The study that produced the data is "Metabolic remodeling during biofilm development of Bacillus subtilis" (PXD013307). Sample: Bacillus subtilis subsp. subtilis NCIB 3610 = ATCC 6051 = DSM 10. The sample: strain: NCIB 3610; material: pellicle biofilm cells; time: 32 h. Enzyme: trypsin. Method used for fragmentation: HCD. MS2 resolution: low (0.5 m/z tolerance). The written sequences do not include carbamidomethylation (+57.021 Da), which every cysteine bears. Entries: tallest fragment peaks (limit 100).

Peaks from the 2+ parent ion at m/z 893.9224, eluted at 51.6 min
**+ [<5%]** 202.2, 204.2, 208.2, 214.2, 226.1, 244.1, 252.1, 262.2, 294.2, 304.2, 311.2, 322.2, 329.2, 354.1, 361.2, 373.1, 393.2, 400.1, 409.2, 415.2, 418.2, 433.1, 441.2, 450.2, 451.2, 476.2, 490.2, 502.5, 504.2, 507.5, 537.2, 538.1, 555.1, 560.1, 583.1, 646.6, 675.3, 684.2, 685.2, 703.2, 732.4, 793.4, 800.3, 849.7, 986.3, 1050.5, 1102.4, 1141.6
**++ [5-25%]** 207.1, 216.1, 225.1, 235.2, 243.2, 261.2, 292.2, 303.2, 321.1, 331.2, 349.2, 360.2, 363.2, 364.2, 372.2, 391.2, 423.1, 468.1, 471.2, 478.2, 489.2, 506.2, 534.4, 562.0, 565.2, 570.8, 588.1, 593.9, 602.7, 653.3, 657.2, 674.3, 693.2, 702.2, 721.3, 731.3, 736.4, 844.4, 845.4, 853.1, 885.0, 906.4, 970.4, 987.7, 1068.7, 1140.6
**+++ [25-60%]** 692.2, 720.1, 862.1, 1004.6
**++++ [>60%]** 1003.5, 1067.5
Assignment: GGSFFSHPGLM(ox)FPSFR (99%)
PTMs: oxidation on M11; Bonds covered: 7 of 15; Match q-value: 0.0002; Precursor neutral mass: 1785.830 Da; Order taken from the database: G1-F4, F5-S6, P8-L10, S14-R16
Peak annotations:
| m/z | ion |
|---|---|
| 1067.5 | y9 |
| 720.1 | b7 |
| 692.2 | a7 |
| 1068.7 | y9 M+1 |
| 702.2 | b7-H2O |
| 506.2 | y4 |
| 602.7 | y10^2 |
| 534.4 | y9^2 |
| 489.2 | y4-NH3 |
| 653.3 | y5 |
| 331.2 | b4-H2O |
| 321.1 | a4 |
| 478.2 | b5-H2O |
| 391.2 | y3-H2O |
| 721.3 | b7 M+1 |
| 349.2 | b4 |
| 468.1 | a5 |
| 565.2 | b6-H2O |
| 555.1 | a6 |
| 800.3 | y6 |
| 703.2 | b7-H2O M+1 |
| 583.1 | b6 |
| 1050.5 | y9-NH3 |
| 490.2 | y4-NH3 M+1 |
| 409.2 | y3 |